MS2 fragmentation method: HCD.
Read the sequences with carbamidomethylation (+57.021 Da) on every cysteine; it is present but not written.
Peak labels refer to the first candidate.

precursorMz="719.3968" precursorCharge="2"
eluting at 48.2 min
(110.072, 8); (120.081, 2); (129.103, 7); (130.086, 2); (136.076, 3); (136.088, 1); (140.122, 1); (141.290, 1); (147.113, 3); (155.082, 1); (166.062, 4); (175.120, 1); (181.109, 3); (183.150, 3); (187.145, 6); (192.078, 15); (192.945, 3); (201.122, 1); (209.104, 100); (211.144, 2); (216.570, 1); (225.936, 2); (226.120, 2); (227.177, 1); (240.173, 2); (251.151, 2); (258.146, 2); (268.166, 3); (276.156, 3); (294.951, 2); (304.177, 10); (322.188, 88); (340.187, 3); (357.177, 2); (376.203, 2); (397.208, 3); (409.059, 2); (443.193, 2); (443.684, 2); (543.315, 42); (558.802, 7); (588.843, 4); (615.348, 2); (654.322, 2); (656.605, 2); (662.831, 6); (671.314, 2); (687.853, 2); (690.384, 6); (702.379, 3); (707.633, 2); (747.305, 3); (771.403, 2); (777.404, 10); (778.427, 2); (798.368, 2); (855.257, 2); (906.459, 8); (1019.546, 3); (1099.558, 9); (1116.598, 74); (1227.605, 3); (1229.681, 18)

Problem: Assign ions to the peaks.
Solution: 110.072 -> imm. H, 120.081 -> imm. F, 129.103 -> y1-H2O, 130.086 -> y1-NH3, 147.113 -> y1, 155.082 -> internal PG, 181.109 -> a2, 183.150 -> internal LP-CO, 209.104 -> b2, 211.144 -> internal LP, 251.151 -> internal HL, 258.146 -> y2-H2O, 268.166 -> internal PGI, 276.156 -> y2, 304.177 -> b3-H2O, 322.188 -> b3, 340.187 -> internal PLE, 397.208 -> internal PGIE, 543.315 -> y5, 558.802 -> y10++, 615.348 -> y11++, 690.384 -> y6, 906.459 -> y8, 1019.546 -> y9, 1116.598 -> y10, 1229.681 -> y11

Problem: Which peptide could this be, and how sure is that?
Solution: AHLPLESFPGIEK
Certainty: 99%